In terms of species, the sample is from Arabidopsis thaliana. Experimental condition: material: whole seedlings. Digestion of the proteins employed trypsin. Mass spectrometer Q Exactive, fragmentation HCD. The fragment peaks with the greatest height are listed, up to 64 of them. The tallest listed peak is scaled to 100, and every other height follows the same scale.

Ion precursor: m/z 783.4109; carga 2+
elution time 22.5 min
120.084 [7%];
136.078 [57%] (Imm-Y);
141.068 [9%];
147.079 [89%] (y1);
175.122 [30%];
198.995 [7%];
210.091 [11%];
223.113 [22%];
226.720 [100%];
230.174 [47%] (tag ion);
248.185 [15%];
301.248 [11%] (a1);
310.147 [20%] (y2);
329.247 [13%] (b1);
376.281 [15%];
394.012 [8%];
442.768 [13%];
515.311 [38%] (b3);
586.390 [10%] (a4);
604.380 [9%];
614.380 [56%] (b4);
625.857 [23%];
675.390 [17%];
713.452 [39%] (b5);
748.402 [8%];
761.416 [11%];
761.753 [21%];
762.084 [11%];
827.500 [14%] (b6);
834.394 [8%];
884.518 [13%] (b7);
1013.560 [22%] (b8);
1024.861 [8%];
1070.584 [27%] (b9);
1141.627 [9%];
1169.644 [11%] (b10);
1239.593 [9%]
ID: [TMT6plex]-VGEVVNGEGVSYQ [secure]
PTMs: a TMT 6/10/11-plex tag on the N-terminus; Precursor error: +8.7 ppm; Intensity explained: 56%; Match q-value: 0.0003; Precursor neutral mass: 1564.807 Da; Order not shown by the fragments: G2-E3